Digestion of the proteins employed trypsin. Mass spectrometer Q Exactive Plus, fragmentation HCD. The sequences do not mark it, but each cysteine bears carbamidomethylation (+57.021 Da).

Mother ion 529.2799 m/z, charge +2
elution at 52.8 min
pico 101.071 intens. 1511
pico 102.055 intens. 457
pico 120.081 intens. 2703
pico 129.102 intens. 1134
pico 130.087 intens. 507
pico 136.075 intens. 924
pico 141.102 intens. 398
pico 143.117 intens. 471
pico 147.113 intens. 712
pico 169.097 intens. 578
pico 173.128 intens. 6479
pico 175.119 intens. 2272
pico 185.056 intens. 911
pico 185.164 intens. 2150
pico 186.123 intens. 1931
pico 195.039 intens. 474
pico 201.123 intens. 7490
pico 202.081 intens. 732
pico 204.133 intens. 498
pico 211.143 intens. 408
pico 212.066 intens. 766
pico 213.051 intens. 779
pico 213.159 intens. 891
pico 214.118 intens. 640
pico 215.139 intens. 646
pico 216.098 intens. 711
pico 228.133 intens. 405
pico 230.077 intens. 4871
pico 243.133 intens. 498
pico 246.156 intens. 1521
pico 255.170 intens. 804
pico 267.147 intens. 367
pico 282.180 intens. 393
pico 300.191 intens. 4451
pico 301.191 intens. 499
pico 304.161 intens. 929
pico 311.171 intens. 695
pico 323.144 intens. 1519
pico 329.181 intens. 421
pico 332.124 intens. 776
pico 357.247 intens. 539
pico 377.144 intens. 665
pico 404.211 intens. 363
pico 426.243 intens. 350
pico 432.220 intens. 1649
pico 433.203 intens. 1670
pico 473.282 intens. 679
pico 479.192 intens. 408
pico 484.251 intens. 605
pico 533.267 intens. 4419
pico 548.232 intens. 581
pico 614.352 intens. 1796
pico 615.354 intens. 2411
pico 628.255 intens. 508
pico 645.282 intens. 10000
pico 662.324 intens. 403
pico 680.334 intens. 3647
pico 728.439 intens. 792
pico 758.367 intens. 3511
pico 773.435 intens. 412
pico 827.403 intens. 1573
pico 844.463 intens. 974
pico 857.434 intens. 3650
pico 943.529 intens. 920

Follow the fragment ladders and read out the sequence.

The precursor appears at m/z 529.2799 with charge 2+; its neutral mass is 1056.545 Da.

y-ion ladder, read starting at the C-terminus, from H2O plus a proton (19.018):
y1 175.119: +156.101 = R
y2 304.161: +129.042 = E
y3 433.203: +129.042 = E
y4 548.232: +115.029 = D
y5 645.282: +97.050 = P
y6 758.367: +113.085 = L/I
y7 857.434: +99.067 = V
Gap between the last y ion and the whole peptide (MH+): 200.12 = tentatively L/I + S, or T + V, order unknown

Beginning at a proton (1.007), read the b ions from the N-terminus:
b2 201.123: +200.116 = tentatively L/I + S, or T + V, order unknown
b3 300.191: +99.068 = V

Partial sequence: <gap 200.116>VLPDEER. Any L could be I.

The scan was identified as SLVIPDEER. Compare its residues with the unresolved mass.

200.116 Da is SL, whose residues add up to 200.116.
Peptide mass: 1056.545 Da (calculated).

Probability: 99%
Annotation: 102.055 E immonium; 173.128 a2; 175.119 y1; 185.164 internal-LV-CO; 201.123 b2; 211.143 internal-IP; 213.159 internal-LV; 282.180 b3-H2O; 300.191 b3; 304.161 y2; 323.144 y5++; 433.203 y3; 548.232 y4; 628.255 y5-NH3; 645.282 y5; 758.367 y6; 857.434 y7